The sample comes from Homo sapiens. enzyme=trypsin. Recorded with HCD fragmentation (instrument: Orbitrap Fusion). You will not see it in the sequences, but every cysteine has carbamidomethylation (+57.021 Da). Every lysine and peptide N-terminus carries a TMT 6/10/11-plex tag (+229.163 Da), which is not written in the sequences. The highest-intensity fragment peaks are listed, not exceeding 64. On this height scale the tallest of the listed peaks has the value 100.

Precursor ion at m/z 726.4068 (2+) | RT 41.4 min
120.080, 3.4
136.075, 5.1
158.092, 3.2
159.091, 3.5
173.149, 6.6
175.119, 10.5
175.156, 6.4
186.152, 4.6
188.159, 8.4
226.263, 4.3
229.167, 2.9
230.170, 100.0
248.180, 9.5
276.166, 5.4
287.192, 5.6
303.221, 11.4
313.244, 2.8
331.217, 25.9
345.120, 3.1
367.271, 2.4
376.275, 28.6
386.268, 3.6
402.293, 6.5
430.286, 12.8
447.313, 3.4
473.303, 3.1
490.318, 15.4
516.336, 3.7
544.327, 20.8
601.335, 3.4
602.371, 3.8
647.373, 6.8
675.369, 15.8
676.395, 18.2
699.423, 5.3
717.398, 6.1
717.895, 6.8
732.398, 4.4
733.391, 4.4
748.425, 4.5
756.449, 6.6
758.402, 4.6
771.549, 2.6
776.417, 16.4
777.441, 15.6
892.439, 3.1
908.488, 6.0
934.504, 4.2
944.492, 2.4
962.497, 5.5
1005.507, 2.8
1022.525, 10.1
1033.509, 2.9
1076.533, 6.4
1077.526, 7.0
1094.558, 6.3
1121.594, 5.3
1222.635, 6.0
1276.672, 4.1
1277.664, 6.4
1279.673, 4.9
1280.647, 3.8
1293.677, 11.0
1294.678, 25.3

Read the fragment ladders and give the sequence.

For the precursor at m/z 726.4068 in charge state 2+, the neutral mass is 1450.799 Da.

y ladder (C-terminus first), start = water + proton (19.018):
y1 376.275: +357.257 = K(+229.16)
y2 490.318: +114.043 = N
y3 676.395: +186.077 = W
y4 777.441: +101.046 = T
y5 908.488: +131.047 = M
y6 1022.525: +114.037 = N
y7 1121.594: +99.069 = V
Going from the last y ion to the whole peptide (MH+): 330.21 = T with the terminal +229.16

From the N-terminus, the b series, with one proton (1.007) as its origin:
b1 331.217: +330.210 = T with the terminal +229.16
b2 430.286: +99.069 = V
b3 544.327: +114.041 = N
b4 675.369: +131.042 = M
b5 776.417: +101.048 = T
b6 962.497: +186.080 = W
b7 1076.533: +114.036 = N
Subtracting water and the last b ion from MH+: 357.26 = K(+229.16)

Matched to TVNMTWNK, 1450.801 Da calc.

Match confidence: 99%
Explained peaks:
ion	m/z
y1+	376.28
y2+	490.32
y3+	676.40
y4+	777.44
y5+	908.49
y6+	1022.53
y7+	1121.59
b1+	331.22
b2+	430.29
b3+	544.33
b4+	675.37
b5+	776.42
b6+	962.50
b7+	1076.53
y6-NH3+	1005.51
b5-H2O+	758.40
b6-H2O+	944.49
a1+	303.22
a2+	402.29
a3+	516.34
a4+	647.37
a5+	748.43
a6+	934.50
parent-H2O++	717.40
parent-NH3++	717.90
imm W	159.09
tag ion	230.17